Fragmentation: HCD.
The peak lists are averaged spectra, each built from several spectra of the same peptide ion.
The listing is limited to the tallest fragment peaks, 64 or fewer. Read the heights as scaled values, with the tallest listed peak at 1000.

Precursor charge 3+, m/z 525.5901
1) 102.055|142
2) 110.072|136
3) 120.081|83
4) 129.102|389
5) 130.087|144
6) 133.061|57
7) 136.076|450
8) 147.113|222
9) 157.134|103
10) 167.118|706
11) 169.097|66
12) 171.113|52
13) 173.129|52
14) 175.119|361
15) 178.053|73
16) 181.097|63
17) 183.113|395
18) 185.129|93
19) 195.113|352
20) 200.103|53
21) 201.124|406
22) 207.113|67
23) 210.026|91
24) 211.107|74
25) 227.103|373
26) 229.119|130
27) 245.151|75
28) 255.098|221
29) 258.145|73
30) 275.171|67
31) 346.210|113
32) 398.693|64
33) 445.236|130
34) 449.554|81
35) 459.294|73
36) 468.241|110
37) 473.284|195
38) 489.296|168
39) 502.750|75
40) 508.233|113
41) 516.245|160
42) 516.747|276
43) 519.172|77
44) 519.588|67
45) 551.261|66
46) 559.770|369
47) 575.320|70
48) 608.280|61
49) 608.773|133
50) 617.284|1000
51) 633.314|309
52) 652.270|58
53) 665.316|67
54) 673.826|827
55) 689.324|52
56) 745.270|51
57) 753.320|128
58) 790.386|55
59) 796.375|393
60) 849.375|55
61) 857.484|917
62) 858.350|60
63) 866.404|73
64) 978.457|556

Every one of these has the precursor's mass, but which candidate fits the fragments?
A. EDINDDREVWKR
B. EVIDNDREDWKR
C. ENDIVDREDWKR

B, that is, EVIDNDREDWKR. Matches among the b and y ions: 4 for A, 9 for B and 5 for C.

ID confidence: 99%
Identified fragments: 102.06 (a1), 175.12 (y1), 201.12 (a2), 211.11 (b2-H2O), 229.12 (b2), 245.15 (y3²⁺), 445.24 (y6²⁺), 449.55 (y10³⁺), 489.30 (y3), 502.75 (y7²⁺), 519.59 (precursor-H2O³⁺), 551.26 (y8-NH3²⁺), 559.77 (y8²⁺), 608.28 (y9-H2O²⁺), 608.77 (y9-NH3²⁺), 617.28 (y9²⁺), 665.32 (y10-NH3²⁺), 673.83 (y10²⁺)